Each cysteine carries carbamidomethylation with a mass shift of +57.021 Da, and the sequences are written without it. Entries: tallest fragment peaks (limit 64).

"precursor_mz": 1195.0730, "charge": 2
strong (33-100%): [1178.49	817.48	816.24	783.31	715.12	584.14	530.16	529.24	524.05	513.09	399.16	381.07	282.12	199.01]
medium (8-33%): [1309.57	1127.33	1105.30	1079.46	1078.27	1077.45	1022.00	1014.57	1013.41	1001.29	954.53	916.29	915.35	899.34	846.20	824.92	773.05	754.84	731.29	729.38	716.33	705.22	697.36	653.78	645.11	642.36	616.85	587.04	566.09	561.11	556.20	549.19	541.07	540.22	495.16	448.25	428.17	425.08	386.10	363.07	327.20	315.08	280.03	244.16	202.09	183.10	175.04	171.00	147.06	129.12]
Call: TPTVNAMMSFMTNFSSLPSGLR, probability 99%
Modified residues: none; Calculated mass: 2388.1276 Da; Matched intensity: 42%; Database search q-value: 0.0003; Source protein: ubiquitinyl hydrolase 1 (Usp10, Q9W0L7); Protein positions: 1153-1174; Measured neutral mass: 2388.131 Da
What each peak is:
y5+	529.24
b3-H2O+	282.12
y8+	816.24
b2+	199.01
b6+	584.14
b4-H2O+	381.07
b4+	399.16
b5+	513.09
y11+	1178.49
b7+	715.12
y6+	642.36
y7+	729.38
y1+	175.04
b8+	846.20
a2+	171.00
y3-H2O+	327.20
b9-H2O+	915.35
y12+	1309.57
a6+	556.20
y10+	1077.45
b5-H2O+	495.16

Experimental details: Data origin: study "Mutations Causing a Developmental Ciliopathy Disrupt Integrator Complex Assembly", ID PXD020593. Organisms in this study: Drosophila melanogaster and Homo sapiens. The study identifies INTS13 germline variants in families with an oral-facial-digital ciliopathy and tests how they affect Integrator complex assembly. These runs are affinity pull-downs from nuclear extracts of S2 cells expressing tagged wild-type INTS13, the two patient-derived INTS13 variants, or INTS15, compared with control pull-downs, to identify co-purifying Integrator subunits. The digestion used trypsin. Spectra were acquired on Orbitrap Fusion. Fragments were measured at unit resolution, so match them within 0.5 m/z.